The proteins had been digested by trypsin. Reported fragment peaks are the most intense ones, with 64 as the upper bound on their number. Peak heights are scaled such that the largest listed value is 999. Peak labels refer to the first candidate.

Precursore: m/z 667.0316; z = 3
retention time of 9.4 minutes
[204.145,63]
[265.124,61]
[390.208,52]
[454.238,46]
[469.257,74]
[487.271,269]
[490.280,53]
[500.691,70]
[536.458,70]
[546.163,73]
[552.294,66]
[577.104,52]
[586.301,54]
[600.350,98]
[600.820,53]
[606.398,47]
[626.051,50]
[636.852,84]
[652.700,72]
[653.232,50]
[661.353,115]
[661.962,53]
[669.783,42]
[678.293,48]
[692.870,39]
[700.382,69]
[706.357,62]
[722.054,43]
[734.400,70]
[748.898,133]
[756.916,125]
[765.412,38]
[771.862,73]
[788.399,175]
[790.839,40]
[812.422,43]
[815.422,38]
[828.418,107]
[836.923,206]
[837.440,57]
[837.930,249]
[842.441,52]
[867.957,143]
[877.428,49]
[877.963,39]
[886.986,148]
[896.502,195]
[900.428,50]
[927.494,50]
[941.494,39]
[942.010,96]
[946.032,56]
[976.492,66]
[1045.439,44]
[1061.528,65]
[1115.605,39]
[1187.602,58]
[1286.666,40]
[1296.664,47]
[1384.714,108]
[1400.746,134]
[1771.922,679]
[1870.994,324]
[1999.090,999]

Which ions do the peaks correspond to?
390.21 = y3 | 469.26 = y4-H2O | 487.27 = y4 | 552.29 = b9²⁺ | 600.35 = y5 | 600.82 = b10²⁺ | 661.35 = precursor-NH3³⁺ | 700.38 = b12²⁺ | 756.92 = b13²⁺ | 815.42 = b7-NH3 | 828.42 = y14-NH3²⁺ | 836.92 = y14²⁺ | 877.96 = y15-NH3²⁺ | 896.50 = y8 | 927.49 = y16-NH3²⁺ | 1296.66 = y11 | 1771.92 = y15 | 1870.99 = y16 | 1999.09 = precursor

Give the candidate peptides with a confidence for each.
* KVVVYNERDPAQIPWGK (99%)